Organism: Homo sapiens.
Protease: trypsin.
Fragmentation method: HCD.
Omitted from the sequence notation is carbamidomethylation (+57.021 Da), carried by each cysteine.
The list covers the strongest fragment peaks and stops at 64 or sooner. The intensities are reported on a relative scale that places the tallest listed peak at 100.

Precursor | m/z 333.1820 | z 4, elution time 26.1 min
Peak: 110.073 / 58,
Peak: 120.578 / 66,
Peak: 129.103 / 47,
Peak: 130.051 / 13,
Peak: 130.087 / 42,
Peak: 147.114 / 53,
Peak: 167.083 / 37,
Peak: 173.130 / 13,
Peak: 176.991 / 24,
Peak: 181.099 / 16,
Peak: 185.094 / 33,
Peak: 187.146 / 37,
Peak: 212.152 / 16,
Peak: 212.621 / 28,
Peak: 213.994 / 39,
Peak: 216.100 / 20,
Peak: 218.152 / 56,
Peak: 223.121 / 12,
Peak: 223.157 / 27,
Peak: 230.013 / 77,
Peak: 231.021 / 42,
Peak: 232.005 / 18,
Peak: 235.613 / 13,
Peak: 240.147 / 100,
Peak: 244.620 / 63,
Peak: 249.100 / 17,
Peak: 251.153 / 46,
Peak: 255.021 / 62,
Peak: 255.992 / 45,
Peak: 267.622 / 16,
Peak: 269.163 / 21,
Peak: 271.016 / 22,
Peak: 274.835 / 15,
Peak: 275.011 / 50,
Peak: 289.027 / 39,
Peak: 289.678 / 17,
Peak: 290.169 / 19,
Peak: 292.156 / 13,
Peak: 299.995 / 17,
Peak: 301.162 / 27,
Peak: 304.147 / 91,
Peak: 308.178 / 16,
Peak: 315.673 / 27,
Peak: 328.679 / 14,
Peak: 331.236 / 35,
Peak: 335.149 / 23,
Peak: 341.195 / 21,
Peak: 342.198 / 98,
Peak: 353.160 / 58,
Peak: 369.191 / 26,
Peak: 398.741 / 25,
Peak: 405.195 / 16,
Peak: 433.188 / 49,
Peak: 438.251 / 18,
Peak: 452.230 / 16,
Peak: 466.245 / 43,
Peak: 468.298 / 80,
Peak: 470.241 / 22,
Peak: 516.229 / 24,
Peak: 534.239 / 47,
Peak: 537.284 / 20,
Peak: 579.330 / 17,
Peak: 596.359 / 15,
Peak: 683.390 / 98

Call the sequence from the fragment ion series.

The precursor appears at m/z 333.1820 with charge 4+; its neutral mass is 1328.699 Da.

Starting from water plus a proton (19.018), the y series reads from the C-terminus:
y1 147.114: +128.096 = K
y2 218.152: +71.038 = A
y3 331.236: +113.084 = L/I
y4 468.298: +137.062 = H
y5 596.359: +128.061 = Q
y6 683.390: +87.031 = S
From: last y ion; to: whole peptide (MH+); difference: 646.32 = a gap of unknown composition

b series, N-terminal end first, starting from the mass of a proton (1.007):
b2 304.147: +303.140 = a gap that could be M(+15.99) + R
b3 433.188: +129.041 = E
b4 534.239: +101.051 = T

The complement of y 683.390 lies 113.08 from b 534.239: L/I

Result: <303.140>ETLSQHLAK, incomplete where a mass is shown. L = Leu or Ile.

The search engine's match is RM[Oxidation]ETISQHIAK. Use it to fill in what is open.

303.140: RM[Oxidation], 303.137 by calculation
Calculated mass 1328.687 Da; observed 1328.699 Da.

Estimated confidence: high, 99%
Assigned peaks: imm. H (110.07), y1-H2O (129.10), y1-NH3 (130.09), y1 (147.11), y2 (218.15), b2-CH4SO (240.15), b4^2+ (267.62), y5-NH3^2+ (290.17), b2 (304.15), p-H2O^4+ (328.68), y3 (331.24), int(SQH-H2O) (335.15), y6^2+ (342.20), int(SQH) (353.16), b3-CH4SO (369.19), y7^2+ (398.74), a3 (405.20), b3 (433.19), int(ISQH) (466.25), y4 (468.30), b4-CH4SO (470.24), b4-H2O (516.23), b4 (534.24), y5-NH3 (579.33), y5 (596.36), y6 (683.39)